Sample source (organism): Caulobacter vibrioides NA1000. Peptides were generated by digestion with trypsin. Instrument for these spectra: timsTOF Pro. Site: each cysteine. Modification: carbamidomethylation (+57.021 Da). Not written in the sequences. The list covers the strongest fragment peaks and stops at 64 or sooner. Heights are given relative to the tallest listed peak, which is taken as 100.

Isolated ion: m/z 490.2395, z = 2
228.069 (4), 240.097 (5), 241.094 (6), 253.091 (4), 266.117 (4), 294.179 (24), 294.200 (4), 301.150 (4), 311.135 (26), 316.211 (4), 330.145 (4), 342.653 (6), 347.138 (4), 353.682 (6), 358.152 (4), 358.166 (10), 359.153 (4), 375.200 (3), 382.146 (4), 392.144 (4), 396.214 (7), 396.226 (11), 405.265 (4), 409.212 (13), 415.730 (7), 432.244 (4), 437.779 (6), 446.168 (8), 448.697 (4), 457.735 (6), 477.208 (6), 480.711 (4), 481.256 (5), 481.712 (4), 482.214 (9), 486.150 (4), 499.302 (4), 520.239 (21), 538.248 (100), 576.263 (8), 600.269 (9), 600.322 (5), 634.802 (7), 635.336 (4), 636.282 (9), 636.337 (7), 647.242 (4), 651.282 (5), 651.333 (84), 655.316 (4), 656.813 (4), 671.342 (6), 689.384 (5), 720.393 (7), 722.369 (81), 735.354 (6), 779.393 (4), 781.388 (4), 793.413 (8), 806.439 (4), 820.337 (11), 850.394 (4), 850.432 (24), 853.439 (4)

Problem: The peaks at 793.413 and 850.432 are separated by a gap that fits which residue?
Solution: Gap: 57.019 | Match: glycine (G) | Residue mass: 57.021

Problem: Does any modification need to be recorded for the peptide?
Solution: No reportable modification.

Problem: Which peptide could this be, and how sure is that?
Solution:
1. EGAAIEDFK: 0.99

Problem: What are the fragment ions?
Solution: b3-H2O (240.097), y2 (294.179), b4-H2O (311.135), internal EDF (392.144), y3 (409.212), y4-H2O (520.239), y4 (538.248), y5 (651.333), y6 (722.369), y7 (793.413), y8 (850.432)

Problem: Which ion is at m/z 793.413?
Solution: The m/z 793.413 peak is y7, meaning the last 7 residues (AAIEDFK), charge 1+.

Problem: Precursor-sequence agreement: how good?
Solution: The m/z calculates to 490.2402, so the error is -1.4 ppm.

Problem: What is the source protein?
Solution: UDP-glucose 6-dehydrogenase (CCNA_02465, A0A0H3C9U8), residues 155 to 163; the same sequence is also encoded elsewhere (other genes: 1).

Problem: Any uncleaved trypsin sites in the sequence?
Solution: Zero missed sites.